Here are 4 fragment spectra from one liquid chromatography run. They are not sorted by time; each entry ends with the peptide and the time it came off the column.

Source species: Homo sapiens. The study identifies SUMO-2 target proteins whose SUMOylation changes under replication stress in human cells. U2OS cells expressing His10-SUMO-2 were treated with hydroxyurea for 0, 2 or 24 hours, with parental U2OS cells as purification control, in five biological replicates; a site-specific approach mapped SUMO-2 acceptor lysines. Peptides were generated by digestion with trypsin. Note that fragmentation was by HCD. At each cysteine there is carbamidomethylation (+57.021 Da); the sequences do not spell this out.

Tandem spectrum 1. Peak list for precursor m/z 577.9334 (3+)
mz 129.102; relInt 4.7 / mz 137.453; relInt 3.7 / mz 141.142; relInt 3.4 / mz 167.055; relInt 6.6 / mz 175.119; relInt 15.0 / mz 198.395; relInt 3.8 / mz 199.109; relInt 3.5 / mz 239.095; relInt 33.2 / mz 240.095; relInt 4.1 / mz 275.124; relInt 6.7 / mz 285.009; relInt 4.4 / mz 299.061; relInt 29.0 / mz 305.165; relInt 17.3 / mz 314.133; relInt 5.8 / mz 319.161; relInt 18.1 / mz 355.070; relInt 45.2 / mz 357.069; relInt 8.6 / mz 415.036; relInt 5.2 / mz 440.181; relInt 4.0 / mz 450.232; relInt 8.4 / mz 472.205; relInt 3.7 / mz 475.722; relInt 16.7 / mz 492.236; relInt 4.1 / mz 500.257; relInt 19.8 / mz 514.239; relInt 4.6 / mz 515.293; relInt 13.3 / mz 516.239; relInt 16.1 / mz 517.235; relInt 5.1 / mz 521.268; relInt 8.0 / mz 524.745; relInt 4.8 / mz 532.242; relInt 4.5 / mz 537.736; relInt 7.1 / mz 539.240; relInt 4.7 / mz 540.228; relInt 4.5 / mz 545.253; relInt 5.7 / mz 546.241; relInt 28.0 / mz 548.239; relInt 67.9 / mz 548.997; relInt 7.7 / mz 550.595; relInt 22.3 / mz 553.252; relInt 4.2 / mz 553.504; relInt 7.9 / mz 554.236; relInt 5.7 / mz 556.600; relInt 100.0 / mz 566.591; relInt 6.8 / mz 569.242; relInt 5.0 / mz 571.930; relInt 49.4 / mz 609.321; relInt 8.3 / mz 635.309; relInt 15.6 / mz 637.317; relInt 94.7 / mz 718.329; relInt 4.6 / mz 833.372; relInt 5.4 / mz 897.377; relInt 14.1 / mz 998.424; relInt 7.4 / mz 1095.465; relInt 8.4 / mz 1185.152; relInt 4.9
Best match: NRTQHPTDM[Oxidation]NATSSR, probability 0.99
Peak annotations: 175.119 -> y1+, 199.109 -> int PT, 314.133 -> int PTD, 319.161 -> b5++, 440.181 -> y8-H2O++, 450.232 -> y4+, 475.722 -> b8++, 500.257 -> b4+, 516.239 -> y10-CH4SO++, 521.268 -> y5+, 539.240 -> y10-H2O++, 548.239 -> y10++, 556.600 -> precursor-CH4SO+++, 571.930 -> precursor-H2O+++, 609.321 -> a5+, 635.309 -> y6+, 637.317 -> b5+, 833.372 -> y8-CH4SO+, 897.377 -> y8+, 998.424 -> y9+, 1095.465 -> y10+
RT: 5.1 min

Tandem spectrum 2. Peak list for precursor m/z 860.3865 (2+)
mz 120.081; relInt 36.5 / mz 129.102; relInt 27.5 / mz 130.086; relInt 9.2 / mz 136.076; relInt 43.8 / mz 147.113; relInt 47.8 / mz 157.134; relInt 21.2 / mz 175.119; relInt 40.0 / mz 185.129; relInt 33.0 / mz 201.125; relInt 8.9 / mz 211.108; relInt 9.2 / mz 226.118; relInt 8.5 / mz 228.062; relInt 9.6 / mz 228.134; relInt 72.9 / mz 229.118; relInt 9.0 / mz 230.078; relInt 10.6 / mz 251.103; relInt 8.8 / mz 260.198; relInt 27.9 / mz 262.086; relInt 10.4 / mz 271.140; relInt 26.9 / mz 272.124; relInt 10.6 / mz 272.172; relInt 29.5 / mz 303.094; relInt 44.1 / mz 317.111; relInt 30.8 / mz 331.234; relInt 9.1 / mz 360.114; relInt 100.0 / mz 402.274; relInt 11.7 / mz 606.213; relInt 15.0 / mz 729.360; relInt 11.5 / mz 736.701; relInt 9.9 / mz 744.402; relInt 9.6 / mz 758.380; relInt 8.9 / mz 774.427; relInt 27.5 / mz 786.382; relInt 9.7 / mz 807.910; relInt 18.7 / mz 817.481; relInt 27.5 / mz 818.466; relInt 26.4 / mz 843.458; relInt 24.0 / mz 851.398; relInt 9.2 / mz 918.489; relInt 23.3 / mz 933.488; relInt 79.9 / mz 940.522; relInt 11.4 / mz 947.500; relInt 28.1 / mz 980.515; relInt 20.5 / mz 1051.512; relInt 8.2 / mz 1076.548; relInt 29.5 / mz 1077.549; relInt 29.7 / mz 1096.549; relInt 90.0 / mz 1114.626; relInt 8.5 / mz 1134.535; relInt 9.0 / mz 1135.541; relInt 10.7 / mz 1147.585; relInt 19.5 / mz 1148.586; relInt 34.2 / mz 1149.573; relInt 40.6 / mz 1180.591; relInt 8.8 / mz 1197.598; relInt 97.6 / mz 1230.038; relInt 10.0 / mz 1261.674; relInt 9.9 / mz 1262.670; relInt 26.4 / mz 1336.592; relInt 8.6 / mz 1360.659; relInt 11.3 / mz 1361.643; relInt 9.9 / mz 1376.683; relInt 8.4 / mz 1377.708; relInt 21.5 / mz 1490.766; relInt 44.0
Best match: [Carbamyl]-SDGGYTYDTSDLAAIK, probability 0.99
Peak annotations: 129.102 -> y1-H2O+, 130.086 -> y1-NH3+, 136.076 -> Y immonium, 147.113 -> y1+, 157.134 -> int LA-CO, 185.129 -> int LA, 201.125 -> int DL-CO, 228.062 -> b2-H2O+, 229.118 -> int DL, 230.078 -> int DGG, 260.198 -> y2+, 303.094 -> b3+, 331.234 -> y3+, 360.114 -> b4+, 402.274 -> y4+, 606.213 -> b6-H2O+, 818.466 -> y8+, 933.488 -> y9+, 1096.549 -> y10+, 1197.598 -> y11+, 1360.659 -> y12+
RT: 77.3 min

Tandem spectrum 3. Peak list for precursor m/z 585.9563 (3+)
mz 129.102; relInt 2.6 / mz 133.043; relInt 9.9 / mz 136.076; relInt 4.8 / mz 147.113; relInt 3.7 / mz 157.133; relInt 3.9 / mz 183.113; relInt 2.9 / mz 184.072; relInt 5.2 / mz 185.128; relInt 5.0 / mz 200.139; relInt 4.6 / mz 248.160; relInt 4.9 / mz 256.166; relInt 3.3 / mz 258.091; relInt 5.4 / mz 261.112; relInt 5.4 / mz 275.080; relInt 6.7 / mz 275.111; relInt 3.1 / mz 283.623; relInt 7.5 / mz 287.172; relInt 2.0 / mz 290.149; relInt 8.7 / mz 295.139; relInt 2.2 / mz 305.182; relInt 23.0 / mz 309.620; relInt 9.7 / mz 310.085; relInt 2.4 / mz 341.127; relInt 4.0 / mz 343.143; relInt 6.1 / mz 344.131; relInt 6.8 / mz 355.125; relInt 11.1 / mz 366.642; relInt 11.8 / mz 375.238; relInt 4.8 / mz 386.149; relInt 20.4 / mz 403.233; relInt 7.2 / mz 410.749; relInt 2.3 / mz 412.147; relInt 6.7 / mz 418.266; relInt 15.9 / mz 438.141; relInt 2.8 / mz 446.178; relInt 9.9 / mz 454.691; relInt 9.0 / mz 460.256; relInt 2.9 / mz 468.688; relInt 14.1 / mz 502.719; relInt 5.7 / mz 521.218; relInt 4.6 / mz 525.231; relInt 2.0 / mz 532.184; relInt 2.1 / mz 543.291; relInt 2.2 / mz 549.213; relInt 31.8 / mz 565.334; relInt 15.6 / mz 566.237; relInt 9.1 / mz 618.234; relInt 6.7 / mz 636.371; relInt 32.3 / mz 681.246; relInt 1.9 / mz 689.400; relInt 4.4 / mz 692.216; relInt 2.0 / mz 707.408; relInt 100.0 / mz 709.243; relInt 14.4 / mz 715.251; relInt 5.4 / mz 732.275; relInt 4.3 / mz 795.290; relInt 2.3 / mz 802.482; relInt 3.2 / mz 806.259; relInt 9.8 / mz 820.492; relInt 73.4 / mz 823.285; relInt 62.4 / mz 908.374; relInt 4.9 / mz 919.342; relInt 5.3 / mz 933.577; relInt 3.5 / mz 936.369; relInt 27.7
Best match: PCQYCNIIAAFIGTK, probability 0.99
Peak annotations: 129.102 -> y1-H2O+, 133.043 -> C(cam) immonium, 136.076 -> Y immonium, 147.113 -> y1+, 157.133 -> int IA-CO, 185.128 -> int IA, 248.160 -> y2+, 256.166 -> int IAA, 258.091 -> b2+, 275.080 -> int CN, 287.172 -> y3-H2O+, 290.149 -> int AAF, 305.182 -> y3+, 386.149 -> b3+, 403.233 -> int IAAF, 410.749 -> y8++, 418.266 -> y4+, 438.141 -> int YCN, 521.218 -> a4+, 532.184 -> b4-NH3+, 549.213 -> b4+, 565.334 -> y5+, 636.371 -> y6+, 681.246 -> a5+, 689.400 -> y7-H2O+, 692.216 -> b5-NH3+, 707.408 -> y7+, 709.243 -> b5+, 795.290 -> a6+, 802.482 -> y8-H2O+, 806.259 -> b6-NH3+, 820.492 -> y8+, 823.285 -> b6+, 908.374 -> a7+, 919.342 -> b7-NH3+, 933.577 -> y9+, 936.369 -> b7+
RT: 109.3 min

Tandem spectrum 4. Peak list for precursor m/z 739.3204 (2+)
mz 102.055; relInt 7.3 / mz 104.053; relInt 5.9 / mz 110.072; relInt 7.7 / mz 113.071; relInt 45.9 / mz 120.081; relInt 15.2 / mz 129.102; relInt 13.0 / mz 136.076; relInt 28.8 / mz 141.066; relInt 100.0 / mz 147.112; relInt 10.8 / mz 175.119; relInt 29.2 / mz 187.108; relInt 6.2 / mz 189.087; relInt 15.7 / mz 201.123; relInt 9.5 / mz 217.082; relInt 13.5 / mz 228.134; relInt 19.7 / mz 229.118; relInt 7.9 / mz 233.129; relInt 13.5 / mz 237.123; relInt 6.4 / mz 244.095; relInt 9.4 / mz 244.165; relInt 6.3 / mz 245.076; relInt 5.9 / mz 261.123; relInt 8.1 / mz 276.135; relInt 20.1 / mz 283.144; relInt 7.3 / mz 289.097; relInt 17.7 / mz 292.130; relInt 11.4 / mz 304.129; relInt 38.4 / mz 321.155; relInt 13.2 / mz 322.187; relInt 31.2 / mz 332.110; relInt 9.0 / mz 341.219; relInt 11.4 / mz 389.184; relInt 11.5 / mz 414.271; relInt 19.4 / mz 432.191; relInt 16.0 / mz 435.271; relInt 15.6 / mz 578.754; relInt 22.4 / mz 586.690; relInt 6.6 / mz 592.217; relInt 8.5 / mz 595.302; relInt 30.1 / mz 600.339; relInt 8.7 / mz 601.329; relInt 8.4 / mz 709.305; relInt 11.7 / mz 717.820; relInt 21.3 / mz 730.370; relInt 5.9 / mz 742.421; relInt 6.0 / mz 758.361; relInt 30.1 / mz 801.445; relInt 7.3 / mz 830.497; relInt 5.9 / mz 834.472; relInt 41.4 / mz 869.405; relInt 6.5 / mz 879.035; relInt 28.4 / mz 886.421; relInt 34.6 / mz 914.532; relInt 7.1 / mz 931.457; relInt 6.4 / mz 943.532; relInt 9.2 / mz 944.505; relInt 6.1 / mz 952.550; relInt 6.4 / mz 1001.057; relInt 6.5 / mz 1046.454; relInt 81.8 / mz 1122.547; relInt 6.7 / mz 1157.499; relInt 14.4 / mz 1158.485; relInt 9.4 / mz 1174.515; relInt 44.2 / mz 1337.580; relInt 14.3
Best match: [Carbamyl]-PYQCQYCIFR, probability 0.99
Peak annotations: 113.071 -> a1+, 120.081 -> F immonium, 136.076 -> Y immonium, 141.066 -> b1+, 175.119 -> y1+, 276.135 -> a2+, 289.097 -> int QC, 292.130 -> int YQ, 304.129 -> b2+, 322.187 -> y2+, 432.191 -> b3+, 435.271 -> y3+, 592.217 -> b4+, 595.302 -> y4+, 758.361 -> y5+, 869.405 -> y6-NH3+, 886.421 -> y6+, 1046.454 -> y7+, 1174.515 -> y8+, 1337.580 -> y9+
RT: 86.3 min